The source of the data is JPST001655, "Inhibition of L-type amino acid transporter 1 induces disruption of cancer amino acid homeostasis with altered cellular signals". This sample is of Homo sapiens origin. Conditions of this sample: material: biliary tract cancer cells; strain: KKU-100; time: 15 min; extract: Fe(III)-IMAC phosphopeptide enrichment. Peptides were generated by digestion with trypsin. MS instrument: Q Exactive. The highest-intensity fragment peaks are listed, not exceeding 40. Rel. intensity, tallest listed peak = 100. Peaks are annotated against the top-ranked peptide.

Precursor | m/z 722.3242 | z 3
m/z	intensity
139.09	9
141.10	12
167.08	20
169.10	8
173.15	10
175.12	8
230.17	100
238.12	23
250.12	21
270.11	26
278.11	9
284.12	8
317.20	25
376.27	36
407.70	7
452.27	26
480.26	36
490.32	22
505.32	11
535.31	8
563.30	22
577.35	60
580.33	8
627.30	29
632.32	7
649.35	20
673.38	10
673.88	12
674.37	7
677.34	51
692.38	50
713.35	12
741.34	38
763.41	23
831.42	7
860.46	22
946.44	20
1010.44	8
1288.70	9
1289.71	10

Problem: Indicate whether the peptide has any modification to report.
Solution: Yes: a TMT 6/10/11-plex tag on the N-terminus, oxidation on M3, phosphorylation on S9 and a TMT 6/10/11-plex tag on K15.

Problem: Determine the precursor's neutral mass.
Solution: A neutral mass of 2163.951 Da follows from (m/z − 1.00728) × 3.

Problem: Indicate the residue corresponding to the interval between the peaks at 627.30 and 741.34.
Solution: Difference 114.04, in line with asparagine (N) (residue mass 114.04).

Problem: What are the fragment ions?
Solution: 141.10 -> internal-PA-CO; 169.10 -> internal-PA; 230.17 -> cleaved tag; 270.11 -> internal-PGD; 284.12 -> internal-PAD; 317.20 -> b1; 376.27 -> y1; 452.27 -> a2; 480.26 -> b2; 490.32 -> y2; 563.30 -> b3-CH4SO; 577.35 -> y3; 627.30 -> b3; 674.37 -> y4-H2O; 677.34 -> b4-CH4SO; 692.38 -> y4; 713.35 -> a4; 741.34 -> b4; 763.41 -> y5; 831.42 -> b6-CH4SO; 860.46 -> y6; 946.44 -> b7-CH4SO; 1010.44 -> b7

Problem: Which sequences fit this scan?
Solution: [+229.1629]-SYM[+15.9949]NPGDQS[+79.9663]PADSNK[+229.1629] 99%

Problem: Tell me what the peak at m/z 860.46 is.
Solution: The m/z 860.46 peak is y6, meaning the last 6 residues (PADSNK), charge 1+.

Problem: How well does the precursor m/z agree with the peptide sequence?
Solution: The calculated m/z comes out at 722.3256, for an error of -1.9 ppm.